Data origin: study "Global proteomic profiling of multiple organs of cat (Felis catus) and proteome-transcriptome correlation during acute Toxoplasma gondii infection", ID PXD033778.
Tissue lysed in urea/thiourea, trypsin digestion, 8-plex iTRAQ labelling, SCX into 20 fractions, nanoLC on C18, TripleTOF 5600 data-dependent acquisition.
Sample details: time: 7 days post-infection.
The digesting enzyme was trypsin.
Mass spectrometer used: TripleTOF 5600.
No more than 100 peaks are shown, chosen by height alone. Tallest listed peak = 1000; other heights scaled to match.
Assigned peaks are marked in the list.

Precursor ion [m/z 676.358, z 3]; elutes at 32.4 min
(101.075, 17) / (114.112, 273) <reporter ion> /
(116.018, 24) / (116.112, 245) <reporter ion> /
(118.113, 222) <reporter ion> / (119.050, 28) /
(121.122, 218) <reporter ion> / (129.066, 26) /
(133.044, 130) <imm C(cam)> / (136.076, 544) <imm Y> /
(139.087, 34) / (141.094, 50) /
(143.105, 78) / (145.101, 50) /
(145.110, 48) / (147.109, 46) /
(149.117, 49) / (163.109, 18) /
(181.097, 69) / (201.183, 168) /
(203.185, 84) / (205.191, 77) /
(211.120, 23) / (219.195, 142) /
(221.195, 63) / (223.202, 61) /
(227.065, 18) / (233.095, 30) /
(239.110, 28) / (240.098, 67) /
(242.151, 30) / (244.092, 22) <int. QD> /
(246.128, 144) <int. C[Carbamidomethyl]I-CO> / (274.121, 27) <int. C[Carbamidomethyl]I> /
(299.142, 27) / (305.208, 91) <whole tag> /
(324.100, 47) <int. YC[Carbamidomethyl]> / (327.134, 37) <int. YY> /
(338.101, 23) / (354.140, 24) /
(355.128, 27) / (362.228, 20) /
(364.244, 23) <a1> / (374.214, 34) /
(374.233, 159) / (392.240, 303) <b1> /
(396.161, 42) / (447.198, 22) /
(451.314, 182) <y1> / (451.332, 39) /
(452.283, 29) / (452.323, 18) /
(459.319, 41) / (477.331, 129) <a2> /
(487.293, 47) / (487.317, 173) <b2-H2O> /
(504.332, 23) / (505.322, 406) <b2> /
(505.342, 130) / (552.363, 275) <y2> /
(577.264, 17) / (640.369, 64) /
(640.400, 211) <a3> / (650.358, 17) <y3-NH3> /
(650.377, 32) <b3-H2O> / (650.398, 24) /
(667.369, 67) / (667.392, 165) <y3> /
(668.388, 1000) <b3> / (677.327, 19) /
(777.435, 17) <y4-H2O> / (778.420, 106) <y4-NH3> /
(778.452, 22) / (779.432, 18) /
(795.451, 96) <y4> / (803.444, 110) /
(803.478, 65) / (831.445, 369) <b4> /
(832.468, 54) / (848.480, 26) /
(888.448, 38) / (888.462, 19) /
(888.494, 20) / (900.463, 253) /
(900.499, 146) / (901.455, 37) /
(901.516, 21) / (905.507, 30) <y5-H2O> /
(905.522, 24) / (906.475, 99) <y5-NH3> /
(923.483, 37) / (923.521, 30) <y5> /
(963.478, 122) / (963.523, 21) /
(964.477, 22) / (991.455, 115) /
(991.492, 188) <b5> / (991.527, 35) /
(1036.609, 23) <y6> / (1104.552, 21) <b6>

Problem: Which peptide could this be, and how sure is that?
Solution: [iTRAQ8plex]-SLYYC[Carbamidomethyl]IQQDTK[iTRAQ8plex] [0.99]